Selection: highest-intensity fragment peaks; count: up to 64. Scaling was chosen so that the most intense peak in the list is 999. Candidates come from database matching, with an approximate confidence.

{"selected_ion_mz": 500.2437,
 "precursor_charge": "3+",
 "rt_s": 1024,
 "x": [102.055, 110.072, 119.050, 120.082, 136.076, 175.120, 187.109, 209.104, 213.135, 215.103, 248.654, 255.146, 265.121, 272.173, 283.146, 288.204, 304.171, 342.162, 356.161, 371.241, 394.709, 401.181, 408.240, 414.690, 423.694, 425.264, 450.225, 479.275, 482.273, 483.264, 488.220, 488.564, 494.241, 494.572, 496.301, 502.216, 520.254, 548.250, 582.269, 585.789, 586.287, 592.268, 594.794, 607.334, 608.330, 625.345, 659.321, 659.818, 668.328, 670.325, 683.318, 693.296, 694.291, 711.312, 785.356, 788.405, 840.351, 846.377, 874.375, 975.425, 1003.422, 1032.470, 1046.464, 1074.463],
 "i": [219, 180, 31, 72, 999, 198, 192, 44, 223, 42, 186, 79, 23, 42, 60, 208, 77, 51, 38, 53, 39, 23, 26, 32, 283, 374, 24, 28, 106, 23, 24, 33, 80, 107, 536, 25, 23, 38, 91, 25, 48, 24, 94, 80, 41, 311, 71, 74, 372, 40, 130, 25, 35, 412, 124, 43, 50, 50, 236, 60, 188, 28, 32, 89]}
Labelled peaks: 175.120 = y(1) +R, 288.204 = y(2) +I, 425.264 = y(3) +H, 213.135 = y(3)^2+, 496.301 = y(4) +A, 248.654 = y(4)^2+, 625.345 = y(5) +E, 788.405 = y(6) +Y, 394.709 = y(6)^2+, 1032.470 = y(8) +DE, 594.794 = y(9)^2+ +R, 668.328 = y(10)^2+ +F, 582.269 = b(4), 711.312 = b(5) +E, 356.161 = b(5)^2+, 874.375 = b(6) +Y, 1003.422 = b(7) +E, 502.216 = b(7)^2+, 1074.463 = b(8) +A, 408.240 = y(3)-17, 479.275 = y(4)-17, 607.334 = y(5)-18, 304.171 = y(5)-18^2+, 450.225 = y(7)-18^2+, 585.789 = y(9)-18^2+, 586.287 = y(9)-17^2+, 659.321 = y(10)-18^2+, 659.818 = y(10)-17^2+, 693.296 = b(5)-18, 694.291 = b(5)-17, 283.146 = a(2), 683.318 = a(5), 846.377 = a(6), 975.425 = a(7), 1046.464 = a(8), 494.241 = p-18^3+, 494.572 = p-17^3+, 209.104 = internal AH, 401.181 = internal RDE, 548.250 = internal FRDE, 102.055 = imm E, 110.072 = imm H, 120.082 = imm F, 136.076 = imm Y
Best candidate: YFRDEYEAHIR
Certainty: 0.99
PTMs: none
Chemical formula: C68H95N19O20
Monoisotopic mass: 1497.7001 Da
Mass error: +6.1 ppm
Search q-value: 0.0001
Stretches of unproven order: none

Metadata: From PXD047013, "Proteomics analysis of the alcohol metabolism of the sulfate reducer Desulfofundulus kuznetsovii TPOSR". Source species: Desulfofundulus sp. TPOSR. Conditions of this sample: strain: TPOSR (DSM 110707); genome: GCF_011393055.1; material: cells; treatment: lactate (20 mM) as electron donor; time: mid-exponential phase. Peptides were generated by digestion with trypsin. The measurements used Orbitrap Exploris 480 as the mass spectrometer and HCD for fragmentation.